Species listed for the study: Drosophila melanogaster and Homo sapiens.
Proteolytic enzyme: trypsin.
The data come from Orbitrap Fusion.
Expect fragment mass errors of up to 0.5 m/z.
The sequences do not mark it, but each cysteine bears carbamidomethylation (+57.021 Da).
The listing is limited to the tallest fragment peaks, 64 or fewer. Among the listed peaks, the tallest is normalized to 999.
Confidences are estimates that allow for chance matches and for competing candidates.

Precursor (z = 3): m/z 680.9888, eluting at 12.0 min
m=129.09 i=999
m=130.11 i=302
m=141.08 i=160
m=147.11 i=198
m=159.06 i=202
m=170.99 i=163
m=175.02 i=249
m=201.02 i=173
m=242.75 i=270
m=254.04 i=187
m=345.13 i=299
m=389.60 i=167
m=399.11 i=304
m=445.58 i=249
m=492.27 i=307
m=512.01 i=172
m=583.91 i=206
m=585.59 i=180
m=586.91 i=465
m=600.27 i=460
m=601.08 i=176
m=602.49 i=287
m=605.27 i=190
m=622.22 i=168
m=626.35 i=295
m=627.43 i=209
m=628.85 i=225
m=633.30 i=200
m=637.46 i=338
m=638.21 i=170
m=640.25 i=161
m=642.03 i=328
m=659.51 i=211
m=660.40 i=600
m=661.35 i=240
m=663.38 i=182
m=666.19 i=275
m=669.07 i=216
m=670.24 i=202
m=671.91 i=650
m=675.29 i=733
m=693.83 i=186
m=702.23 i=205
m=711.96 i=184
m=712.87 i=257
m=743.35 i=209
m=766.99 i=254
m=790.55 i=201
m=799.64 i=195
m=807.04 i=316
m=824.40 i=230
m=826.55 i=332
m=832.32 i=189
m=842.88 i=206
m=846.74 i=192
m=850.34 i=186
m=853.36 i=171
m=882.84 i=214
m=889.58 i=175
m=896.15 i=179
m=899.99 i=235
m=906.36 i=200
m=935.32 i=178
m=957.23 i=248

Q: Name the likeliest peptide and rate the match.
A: AGNFTQHINSSSHIENER
Confidence in the match: 98%
Alternative assignments: none

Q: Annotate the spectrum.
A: 129.09 b2, 175.02 y1, 399.11 y6++, 492.27 b9++, 586.91 y10++, 600.27 y15+++, 660.40 y5, 661.35 y5 M+1, 675.29 precursor-H2O+++, 711.96 y12++, 826.55 y14++, 899.99 y15++, 957.23 y16++

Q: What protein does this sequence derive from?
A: FI20037p1 (CG4820-RB, H8F4U7, Drosophila melanogaster), residues 337 to 354 (shared; other genes: 1).